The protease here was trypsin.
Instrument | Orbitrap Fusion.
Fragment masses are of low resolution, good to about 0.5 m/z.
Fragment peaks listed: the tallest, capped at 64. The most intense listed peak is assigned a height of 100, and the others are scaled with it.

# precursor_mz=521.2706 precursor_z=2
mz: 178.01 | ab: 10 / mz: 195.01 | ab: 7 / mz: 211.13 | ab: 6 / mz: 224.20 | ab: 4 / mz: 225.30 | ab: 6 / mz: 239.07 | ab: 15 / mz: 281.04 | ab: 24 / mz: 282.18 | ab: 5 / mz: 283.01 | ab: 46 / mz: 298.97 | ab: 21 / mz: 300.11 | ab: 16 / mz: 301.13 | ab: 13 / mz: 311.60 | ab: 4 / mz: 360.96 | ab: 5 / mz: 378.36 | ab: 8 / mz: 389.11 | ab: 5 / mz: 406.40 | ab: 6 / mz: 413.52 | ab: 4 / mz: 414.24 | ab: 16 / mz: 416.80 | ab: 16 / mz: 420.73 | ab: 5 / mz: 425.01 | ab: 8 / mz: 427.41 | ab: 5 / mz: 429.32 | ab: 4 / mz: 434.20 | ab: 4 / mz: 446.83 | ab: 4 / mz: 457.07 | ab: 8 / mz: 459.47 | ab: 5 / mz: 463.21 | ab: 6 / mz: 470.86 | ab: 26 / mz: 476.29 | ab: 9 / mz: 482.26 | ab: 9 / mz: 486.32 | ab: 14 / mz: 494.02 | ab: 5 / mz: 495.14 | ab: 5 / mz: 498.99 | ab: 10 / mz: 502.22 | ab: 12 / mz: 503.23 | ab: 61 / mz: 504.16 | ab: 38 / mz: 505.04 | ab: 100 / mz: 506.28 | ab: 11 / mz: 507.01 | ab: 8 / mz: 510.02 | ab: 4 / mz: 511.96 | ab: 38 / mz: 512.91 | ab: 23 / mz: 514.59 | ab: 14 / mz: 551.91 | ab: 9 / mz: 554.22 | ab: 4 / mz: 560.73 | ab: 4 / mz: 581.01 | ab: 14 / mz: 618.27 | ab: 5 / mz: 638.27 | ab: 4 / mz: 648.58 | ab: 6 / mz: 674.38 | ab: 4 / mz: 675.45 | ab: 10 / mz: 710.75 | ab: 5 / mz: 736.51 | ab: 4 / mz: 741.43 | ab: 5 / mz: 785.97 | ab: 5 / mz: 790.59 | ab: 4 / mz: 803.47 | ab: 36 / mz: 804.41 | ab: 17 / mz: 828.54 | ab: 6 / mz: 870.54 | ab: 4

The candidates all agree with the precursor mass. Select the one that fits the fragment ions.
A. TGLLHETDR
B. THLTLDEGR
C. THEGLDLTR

C - THEGLDLTR. Count the b and y ions that match: 2 for A, 6 for B and 8 for C.

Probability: 0.98
Labelled peaks: 211.13 (a2); 239.07 (b2); 389.11 (y3); 425.01 (b4); 470.86 (y8^2); 486.32 (y4-H2O); 511.96 (precursor-H2O^2); 674.38 (y6); 803.47 (y7); 804.41 (y7 isotope)